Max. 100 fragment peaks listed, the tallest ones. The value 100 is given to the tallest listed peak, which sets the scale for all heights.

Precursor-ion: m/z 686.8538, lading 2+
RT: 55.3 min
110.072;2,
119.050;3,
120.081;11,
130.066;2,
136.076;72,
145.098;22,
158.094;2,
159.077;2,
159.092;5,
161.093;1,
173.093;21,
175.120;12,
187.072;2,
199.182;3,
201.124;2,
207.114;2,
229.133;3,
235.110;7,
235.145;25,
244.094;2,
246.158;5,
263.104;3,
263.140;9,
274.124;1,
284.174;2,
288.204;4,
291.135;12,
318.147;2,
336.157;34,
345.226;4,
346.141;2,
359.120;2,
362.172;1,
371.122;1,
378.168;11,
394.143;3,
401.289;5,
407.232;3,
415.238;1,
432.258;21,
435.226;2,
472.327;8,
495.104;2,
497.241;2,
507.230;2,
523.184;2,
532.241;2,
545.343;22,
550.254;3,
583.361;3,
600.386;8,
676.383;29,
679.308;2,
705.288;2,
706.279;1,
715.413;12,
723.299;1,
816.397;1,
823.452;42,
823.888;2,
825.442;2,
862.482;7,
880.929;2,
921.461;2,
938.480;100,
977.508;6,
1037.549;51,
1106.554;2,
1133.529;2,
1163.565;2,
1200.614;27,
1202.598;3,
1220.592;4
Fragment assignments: 120.081 [immonium F], 136.076 [immonium Y], 145.098 [a2], 158.094 [y1-NH3], 173.093 [b2], 175.120 [y1], 201.124 [internal-IS], 207.114 [internal-AY-CO], 229.133 [y2-NH3], 235.110 [internal-AY], 235.145 [internal-YV-CO], 246.158 [y2], 263.104 [internal-DF], 263.140 [internal-YV], 318.147 [b3-H2O], 336.157 [b3], 345.226 [y3], 362.172 [internal-VDF], 378.168 [internal-YVD], 394.143 [internal-DFM], 407.232 [a4], 432.258 [y4], 435.226 [b4], 507.230 [internal-DFMI], 532.241 [b5-H2O], 545.343 [y5], 550.254 [b5], 676.383 [y6], 679.308 [b6-H2O], 823.452 [y7], 921.461 [y8-NH3], 938.480 [y8], 1037.549 [y9], 1200.614 [y10]
Shortlist:
* TAYVDFMISVAR, probability 99%
Modifications: none | Chemical formula: C62H97N15O18S | Calculated monoisotopic mass: 1371.6857 Da | Cleavages seen: 10 of 11 | Taxon: Homo sapiens

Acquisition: The material is from Homo sapiens. Dissociation method: HCD.